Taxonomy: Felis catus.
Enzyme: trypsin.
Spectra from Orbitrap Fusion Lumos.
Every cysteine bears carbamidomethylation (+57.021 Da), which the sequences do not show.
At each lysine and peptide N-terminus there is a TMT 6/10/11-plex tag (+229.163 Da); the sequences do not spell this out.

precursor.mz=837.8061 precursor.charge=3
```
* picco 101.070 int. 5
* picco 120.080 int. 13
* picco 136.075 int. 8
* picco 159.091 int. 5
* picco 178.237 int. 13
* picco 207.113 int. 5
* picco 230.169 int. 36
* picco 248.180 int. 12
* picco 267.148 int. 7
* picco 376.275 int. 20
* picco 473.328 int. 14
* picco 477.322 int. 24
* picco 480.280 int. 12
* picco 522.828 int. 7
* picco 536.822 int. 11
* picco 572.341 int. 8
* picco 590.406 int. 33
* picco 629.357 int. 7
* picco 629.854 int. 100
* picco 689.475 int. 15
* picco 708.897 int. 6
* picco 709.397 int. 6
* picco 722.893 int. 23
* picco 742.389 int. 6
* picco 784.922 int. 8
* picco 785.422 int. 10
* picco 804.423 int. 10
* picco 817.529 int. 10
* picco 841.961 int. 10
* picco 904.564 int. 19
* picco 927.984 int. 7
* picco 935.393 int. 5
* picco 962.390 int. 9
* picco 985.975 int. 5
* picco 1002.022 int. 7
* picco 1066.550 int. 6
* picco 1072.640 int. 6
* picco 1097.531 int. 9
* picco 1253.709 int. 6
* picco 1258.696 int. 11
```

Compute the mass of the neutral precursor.
The expression (m/z − 1.00728) × 3 evaluates to 2510.396 Da.

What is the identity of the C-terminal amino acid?
That is lysine (K).

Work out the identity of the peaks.
y1 (376.275) | y2 (477.322) | y3 (590.406) | y4 (689.475) | y5 (817.529) | y6 (904.564) | y8 (1253.709) | b4 2+ (480.280) | b5 (1072.640) | b5 2+ (536.822) | b6 2+ (572.341) | b7 (1258.696) | b7 2+ (629.854) | b8 2+ (722.893) | b9 2+ (804.423) | immonium Q (101.070) | immonium Y (136.075) | immonium W (159.091) | whole tag (230.169)

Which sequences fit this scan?
#1 KEENLADWYSQVITK - 99%

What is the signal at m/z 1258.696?
Peak at m/z 1258.696, assigned b7: the first 7 residues (KEENLAD), charge 1+.

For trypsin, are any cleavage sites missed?
n = 1; after K1.

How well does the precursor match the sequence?
The theoretical value, m/z 837.8069, yields a relative error of -1.0 ppm.